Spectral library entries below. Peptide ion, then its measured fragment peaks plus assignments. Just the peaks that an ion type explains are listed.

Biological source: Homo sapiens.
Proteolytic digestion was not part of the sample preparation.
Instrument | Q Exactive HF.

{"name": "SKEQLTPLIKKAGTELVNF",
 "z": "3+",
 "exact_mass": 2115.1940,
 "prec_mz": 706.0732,
 "moz": [166.087, 214.119, 216.135, 240.099, 258.109, 262.119, 263.103, 280.130, 327.167, 344.186, 345.178, 353.182, 371.193, 586.318, 659.373, 669.354, 687.369, 784.421, 860.497, 897.504, 1010.589, 1495.881, 1606.930, 1624.938, 1710.020, 1738.011, 1809.090, 1819.061, 1837.085, 1884.051, 1901.073, 1934.095, 1951.113],
 "int": [2135, 849, 1967, 687, 1217, 695, 3953, 4329, 1002, 274, 952, 853, 850, 941, 431, 1328, 4033, 769, 1057, 1571, 2079, 1070, 395, 2910, 4609, 10000, 1559, 1080, 7036, 519, 1642, 584, 5879],
 "ann": ["y1", "int(VN)", "b2", "int(EQ-H2O)", "int(EQ)", "y2-H2O", "y2-NH3", "y2", "b3-H2O", "b6²⁺", "b3", "int(EQL-H2O)", "int(EQL)", "b5", "a6", "b6-H2O", "b6", "b7", "b16-H2O²⁺", "b8", "b9", "b14", "b15-H2O", "b15", "a16", "b16", "a17", "b17-H2O", "b17", "y17-NH3", "y17", "b18-NH3", "b18"]}
Confidence in the match: high, 99%